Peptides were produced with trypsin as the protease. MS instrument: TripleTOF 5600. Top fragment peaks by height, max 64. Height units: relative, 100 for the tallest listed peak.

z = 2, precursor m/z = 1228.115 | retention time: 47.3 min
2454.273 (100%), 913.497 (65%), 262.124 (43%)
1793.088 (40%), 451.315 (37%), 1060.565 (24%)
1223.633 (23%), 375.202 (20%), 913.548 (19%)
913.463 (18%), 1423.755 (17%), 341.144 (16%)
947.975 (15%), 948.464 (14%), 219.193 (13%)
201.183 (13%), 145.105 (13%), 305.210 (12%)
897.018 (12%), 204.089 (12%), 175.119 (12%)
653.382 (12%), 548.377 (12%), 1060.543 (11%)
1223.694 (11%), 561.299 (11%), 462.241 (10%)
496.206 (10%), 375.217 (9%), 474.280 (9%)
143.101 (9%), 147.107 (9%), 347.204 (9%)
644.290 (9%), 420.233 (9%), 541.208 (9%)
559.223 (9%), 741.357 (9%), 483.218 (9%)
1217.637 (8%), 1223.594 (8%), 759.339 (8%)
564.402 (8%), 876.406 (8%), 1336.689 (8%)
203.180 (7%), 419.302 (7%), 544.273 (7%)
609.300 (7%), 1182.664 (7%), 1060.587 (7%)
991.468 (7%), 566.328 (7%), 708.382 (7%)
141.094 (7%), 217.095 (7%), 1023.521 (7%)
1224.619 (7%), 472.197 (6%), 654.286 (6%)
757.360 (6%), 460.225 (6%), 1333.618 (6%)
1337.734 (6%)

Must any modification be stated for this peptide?
Yes. On the peptide: an iTRAQ 8-plex tag on K19.

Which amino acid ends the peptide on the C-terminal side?
Lysine, K.

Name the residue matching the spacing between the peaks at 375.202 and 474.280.
A difference of 99.078 is observed; it matches valine (V), residue mass 99.068.

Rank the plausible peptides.
FNIVSPGADMSIYFPYSDK[+304.2054] (0.99)

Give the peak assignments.
y1 451.315, y3 653.382, y5 913.497, y6 1060.565, y7 1223.633, y8 1336.689, y9 1423.755, y14^2 947.975, y15^2 991.468, b2 262.124, b3 375.202, b4 474.280, b5 561.299, b5-NH3 544.273, a3 347.204, internal PGADMS 559.223

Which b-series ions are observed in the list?
b2, b3, b4 and b5.

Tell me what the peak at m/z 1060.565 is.
That peak, m/z 1060.565, is y6: the last 6 residues (FPYSDK), charge 1+.

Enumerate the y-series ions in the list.
y1, y3, y5, y6, y7, y8, y9, y14 and y15.